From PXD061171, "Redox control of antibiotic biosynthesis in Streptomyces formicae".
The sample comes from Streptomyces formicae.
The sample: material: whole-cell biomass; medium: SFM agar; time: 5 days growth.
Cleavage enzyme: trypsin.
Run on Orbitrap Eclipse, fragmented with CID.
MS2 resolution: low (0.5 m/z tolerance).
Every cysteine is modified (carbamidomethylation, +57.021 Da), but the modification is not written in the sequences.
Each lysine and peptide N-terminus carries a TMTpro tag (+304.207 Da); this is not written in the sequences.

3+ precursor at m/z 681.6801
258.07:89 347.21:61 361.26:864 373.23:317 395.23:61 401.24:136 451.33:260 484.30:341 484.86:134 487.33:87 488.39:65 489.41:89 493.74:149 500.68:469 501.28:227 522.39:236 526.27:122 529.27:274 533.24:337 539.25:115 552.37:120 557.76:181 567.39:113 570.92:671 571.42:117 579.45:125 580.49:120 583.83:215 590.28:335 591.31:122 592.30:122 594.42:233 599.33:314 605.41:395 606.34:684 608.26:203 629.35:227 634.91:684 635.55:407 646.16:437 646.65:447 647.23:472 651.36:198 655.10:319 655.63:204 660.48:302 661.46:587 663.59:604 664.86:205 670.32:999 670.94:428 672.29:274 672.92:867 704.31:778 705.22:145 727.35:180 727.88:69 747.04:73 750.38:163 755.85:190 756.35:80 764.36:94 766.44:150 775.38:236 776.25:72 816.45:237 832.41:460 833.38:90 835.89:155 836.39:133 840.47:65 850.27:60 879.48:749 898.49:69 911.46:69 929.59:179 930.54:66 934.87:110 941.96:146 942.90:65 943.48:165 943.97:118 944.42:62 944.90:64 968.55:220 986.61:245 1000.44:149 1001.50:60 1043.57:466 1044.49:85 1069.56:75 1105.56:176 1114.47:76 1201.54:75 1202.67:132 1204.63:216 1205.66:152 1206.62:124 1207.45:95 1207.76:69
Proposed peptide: DLPADLGGPAGAGGGCPTR
Match probability: 99%
Elemental formula: C79[13C]7H140N24[15N]2O29S; Error: +0.4 ppm; Matched intensity: 45%; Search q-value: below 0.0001; Taxon: Streptomyces formicae; Measured neutral mass: 2042.018 Da
Fragment ions:
  373.23 y3
  500.68 y11²⁺
  529.27 y12²⁺
  533.24 y4
  557.76 y13²⁺
  570.92 b9²⁺
  590.28 y5
  591.31 y5 M+1
  606.34 b10²⁺
  634.91 b11²⁺
  647.23 y6
  661.46 b12-H2O²⁺
  670.32 b12²⁺
  672.29 y15²⁺
  704.31 y7
  705.22 y7 M+1
  727.35 b14²⁺
  755.85 y17²⁺ or b15²⁺
  775.38 y8
  776.25 y8 M+1
  816.45 b5
  832.41 y9
  833.38 y9 M+1
  835.89 b16²⁺
  911.46 b6-H2O
  929.59 b6
  930.54 b6 M+1
  934.87 b18²⁺
  968.55 b7-H2O
  986.61 b7
  1000.44 y11
  1001.50 y11 M+1
  1043.57 b8
  1044.49 b8 M+1
  1114.47 y13